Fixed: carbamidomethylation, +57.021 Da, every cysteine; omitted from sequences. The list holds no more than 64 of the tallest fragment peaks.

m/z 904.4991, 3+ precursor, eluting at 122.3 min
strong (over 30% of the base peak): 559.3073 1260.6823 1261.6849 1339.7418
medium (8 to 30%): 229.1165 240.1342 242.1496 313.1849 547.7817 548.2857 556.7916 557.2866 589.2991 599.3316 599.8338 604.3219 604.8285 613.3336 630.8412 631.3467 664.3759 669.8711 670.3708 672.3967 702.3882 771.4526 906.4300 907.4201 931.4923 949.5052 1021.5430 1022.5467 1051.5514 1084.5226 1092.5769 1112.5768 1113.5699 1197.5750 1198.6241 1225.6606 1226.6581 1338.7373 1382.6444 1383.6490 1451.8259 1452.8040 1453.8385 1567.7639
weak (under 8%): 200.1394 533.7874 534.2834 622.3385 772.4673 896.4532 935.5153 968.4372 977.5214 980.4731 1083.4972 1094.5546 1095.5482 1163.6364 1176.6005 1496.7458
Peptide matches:
1) SLVHAGVPTSYLLIPAASYVLPEVSK 90%
Mods: none
Theoretical neutral mass: 2710.4946 Da
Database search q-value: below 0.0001
From protein: Translation initiation factor eIF2B subunit delta (Eif2b4, A0A8C2MHI5)
Residues: 397-422
Species: Cricetulus griseus
Precursor neutral mass: 2710.475 Da
Order taken from the database: S1-V7, P8-S10, S18-Y19, P22-K26
Assignments:
229.12 EV internal
240.13 PAA internal
547.78 b11-H2O++
556.79 b11++
559.31 y5
589.30 PAASYV internal
604.32 b12-H2O++
604.83 b12-H2O++ iso1
613.33 b12++
622.34 y12-NH3++
630.84 y12++
631.35 y12++ iso1
664.38 b7
669.87 b13++
670.37 b13++ iso1
672.40 y6
771.45 y7
931.49 b10-H2O
949.51 b10
1021.54 y9
1092.58 y10
1094.55 b11-H2O
1095.55 b11-H2O iso1
1112.58 b11
1163.64 y11
1225.66 b12
1226.66 b12 iso1
1260.68 y12
1261.68 y12 iso1
1338.74 b13
1339.74 b13 iso1
1451.83 b14

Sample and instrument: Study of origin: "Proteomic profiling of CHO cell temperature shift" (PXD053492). The sample material stems from Cricetulus griseus. Conditions of this sample: strain: CHO-K1 (monoclonal antibody producing); material: cells; medium: SFM-II; treatment: 37 °C (no shift). Cleaved with trypsin. Instrument: Orbitrap Eclipse (fragmentation by HCD).